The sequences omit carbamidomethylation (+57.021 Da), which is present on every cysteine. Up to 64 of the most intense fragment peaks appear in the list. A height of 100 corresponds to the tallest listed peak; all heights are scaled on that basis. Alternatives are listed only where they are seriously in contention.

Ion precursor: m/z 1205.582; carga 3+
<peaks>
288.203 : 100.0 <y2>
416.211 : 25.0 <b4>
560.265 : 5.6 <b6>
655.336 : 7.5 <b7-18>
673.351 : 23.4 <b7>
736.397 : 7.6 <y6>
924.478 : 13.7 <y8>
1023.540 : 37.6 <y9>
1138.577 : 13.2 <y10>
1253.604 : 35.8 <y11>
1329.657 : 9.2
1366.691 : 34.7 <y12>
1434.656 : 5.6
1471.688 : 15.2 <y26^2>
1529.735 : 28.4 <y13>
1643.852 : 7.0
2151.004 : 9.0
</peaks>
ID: KATDGSLPANELMHGTFSDLYIDDVTSGLYDLR [90%]
Modified residues: none
Molecular formula: C158H244N40O55S
Observed mass: 3613.724 Da
Residues whose order the peaks leave open: K1-D4, G5-S6, P8-L20, T26-S27, G28-D31, L32-R33

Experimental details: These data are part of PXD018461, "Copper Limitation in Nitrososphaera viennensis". The sample was prepared from Nitrososphaera viennensis EN76. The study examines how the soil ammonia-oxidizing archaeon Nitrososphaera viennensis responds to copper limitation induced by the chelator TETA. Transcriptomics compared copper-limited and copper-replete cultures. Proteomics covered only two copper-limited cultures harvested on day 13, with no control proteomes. Digestion protease: trypsin. MS instrument: Q Exactive Plus. Peaks come from MaxQuant's processed lists, in which most multiply charged fragments are given as 1+.